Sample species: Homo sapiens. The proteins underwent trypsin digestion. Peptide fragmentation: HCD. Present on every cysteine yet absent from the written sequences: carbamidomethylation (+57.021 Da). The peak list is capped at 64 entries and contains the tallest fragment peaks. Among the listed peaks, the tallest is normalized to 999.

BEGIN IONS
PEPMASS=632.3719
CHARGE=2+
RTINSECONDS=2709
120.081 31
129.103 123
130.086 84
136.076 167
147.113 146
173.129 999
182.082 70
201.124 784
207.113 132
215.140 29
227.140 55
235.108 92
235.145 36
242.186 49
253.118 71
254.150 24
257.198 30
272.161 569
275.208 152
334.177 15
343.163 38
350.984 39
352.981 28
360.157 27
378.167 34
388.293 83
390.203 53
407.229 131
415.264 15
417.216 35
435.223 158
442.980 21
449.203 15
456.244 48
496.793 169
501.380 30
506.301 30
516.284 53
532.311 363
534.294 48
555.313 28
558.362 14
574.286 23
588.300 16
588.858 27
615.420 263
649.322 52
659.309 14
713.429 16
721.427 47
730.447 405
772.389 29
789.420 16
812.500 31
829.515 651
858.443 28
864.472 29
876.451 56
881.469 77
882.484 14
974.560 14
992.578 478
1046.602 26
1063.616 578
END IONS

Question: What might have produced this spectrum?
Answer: SLAYVDNILKK - secure, 99%

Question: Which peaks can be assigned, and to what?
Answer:
129.103,y1-H2O
130.086,y1-NH3
136.076,imm Y
147.113,y1
173.129,a2
201.124,b2
207.113,internal AY-CO
235.108,internal AY
242.186,internal LK
254.150,b3-H2O
257.198,y2-H2O
272.161,b3
275.208,y2
334.177,internal AYV
343.163,internal DNI
378.167,internal YVD
388.293,y3
407.229,a4
415.264,y7^2+
417.216,b4-H2O
435.223,b4
449.203,internal AYVD
456.244,internal DNIL
496.793,y8^2+
501.380,y4
506.301,a5
516.284,b5-H2O
532.311,y9^2+
534.294,b5
588.858,y10^2+
615.420,y5
649.322,b6
730.447,y6
829.515,y7
858.443,b8-H2O
876.451,b8
974.560,y8-H2O
992.578,y8
1063.616,y9